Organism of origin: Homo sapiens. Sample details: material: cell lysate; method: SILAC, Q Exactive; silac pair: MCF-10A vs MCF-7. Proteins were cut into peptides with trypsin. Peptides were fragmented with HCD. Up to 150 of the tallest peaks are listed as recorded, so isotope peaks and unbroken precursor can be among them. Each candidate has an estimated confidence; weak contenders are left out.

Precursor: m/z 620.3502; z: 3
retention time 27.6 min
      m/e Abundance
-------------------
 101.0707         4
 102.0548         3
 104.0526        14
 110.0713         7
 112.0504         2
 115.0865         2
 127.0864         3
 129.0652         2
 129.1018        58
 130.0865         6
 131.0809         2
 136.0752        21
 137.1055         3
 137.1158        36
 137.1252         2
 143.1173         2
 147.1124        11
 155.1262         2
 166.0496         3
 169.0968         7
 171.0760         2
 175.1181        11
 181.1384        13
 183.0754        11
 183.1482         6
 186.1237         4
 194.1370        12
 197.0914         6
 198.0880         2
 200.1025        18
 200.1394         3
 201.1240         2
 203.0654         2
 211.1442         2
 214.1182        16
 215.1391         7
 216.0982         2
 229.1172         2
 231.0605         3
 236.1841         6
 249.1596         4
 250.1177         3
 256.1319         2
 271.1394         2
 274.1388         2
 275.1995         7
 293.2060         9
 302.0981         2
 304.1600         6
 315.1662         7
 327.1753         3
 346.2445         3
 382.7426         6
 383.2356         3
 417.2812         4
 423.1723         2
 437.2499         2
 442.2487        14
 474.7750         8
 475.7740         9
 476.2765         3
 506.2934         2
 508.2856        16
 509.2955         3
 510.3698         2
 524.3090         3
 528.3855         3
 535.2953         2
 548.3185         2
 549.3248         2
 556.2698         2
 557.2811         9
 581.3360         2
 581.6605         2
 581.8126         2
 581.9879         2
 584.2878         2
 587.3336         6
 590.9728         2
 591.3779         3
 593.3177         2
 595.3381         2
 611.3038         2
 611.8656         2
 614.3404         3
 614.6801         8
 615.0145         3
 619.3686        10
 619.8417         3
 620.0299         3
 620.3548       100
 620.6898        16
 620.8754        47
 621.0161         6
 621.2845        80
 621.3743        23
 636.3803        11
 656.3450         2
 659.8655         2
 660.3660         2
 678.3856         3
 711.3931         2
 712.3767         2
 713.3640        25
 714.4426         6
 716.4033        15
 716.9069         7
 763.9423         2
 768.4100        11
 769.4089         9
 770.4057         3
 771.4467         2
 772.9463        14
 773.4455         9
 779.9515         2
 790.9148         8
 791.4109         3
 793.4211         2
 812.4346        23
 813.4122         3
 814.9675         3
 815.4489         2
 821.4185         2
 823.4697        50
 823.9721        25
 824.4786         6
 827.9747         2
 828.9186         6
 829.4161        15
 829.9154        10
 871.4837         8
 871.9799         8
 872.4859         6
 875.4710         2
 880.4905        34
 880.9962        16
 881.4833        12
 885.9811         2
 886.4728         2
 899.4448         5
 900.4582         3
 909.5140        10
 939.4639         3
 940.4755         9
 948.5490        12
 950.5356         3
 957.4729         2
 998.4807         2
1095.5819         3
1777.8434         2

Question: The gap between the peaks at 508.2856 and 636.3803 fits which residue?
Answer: The gap is 128.0947, which matches lysine (K), residue mass 128.0950.

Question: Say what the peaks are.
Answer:
175.1181,y(1) +R
437.2499,y(3) +YV
508.2856,y(4) +A
636.3803,y(5) +K
382.7426,y(6)++ +K
950.5356,y(8) +GE
475.7740,y(8)++
581.8126,y(10)++ +PD
659.8655,y(11)++ +R
716.4033,y(12)++ +I
772.9463,y(13)++ +L
823.4697,y(14)++ +T
880.4905,y(15)++ +N
587.3336,y(15)+++
214.1182,b(2) +VN
315.1662,b(3) +T
909.5140,b(8)
1095.5819,b(10) +GE
763.9423,y(13)-H2O++
871.4837,y(15)-H2O++
197.0914,b(2)-NH3
524.3090,b(5)-NH3
186.1237,a(2)
614.6801,p-NH3+++
620.3548,p+++
302.0981,internal DGE
102.0548,immonium E
136.0752,immonium Y
476.2765,y(8)++ isotope
615.0145,p-NH3+++ isotope
620.6898,p+++ isotope
660.3660,y(11)++ isotope
716.9069,y(12)++ isotope
773.4455,y(13)++ isotope
823.9721,y(14)++ isotope
824.4786,y(14)++ 2nd isotope
871.9799,y(15)-H2O++ isotope
872.4859,y(15)-H2O++ 2nd isotope
880.9962,y(15)++ isotope

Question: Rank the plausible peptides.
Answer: VNTLIRPDGEKKAYVR (secure)